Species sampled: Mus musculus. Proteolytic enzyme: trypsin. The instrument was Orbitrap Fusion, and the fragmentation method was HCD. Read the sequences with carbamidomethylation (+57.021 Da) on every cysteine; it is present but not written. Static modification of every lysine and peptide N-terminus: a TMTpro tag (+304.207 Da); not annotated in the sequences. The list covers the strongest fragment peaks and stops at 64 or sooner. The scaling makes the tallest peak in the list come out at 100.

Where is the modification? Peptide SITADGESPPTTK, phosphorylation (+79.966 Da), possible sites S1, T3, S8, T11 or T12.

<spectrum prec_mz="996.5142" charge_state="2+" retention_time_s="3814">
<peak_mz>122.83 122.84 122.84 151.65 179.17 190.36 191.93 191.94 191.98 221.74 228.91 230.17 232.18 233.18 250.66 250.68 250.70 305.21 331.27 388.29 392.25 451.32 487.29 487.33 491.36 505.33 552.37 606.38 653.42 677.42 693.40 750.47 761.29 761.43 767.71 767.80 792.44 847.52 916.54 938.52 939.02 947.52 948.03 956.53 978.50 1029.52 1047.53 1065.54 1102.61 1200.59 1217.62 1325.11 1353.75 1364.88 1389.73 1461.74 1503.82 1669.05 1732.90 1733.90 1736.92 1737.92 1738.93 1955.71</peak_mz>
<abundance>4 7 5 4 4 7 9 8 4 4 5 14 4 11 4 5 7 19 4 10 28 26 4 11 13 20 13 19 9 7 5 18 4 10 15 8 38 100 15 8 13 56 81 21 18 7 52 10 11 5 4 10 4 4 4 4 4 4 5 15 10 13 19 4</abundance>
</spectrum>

It is S8, and not T11, that fits y3 at 653.42, y4 at 750.47 and y5 at 847.52. Supporting ion data: y2 at 552.37, y4 at 750.47 and y5 at 847.52. Fit: S8, not T12. Take b3 at 606.38, b5 at 792.44 and b7 at 978.50: this evidence fits S8 and not T3. The residue carrying it is S8: SITADGES[Phospho]PPTTK.

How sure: 0.99
Explained peaks:
847.52,y5
948.03,parent-H3PO4 2+ M+1
947.52,parent-H3PO4 2+
1047.53,b8-H3PO4
792.44,b5
392.25,b1
451.32,y1
505.33,b2
305.21,intact tag
606.38,b3
750.47,y4
978.50,b7
916.54,y6-H3PO4
552.37,y2
1102.61,y8-H3PO4
653.42,y3
677.42,b4
1200.59,y8
1389.73,y11-H3PO4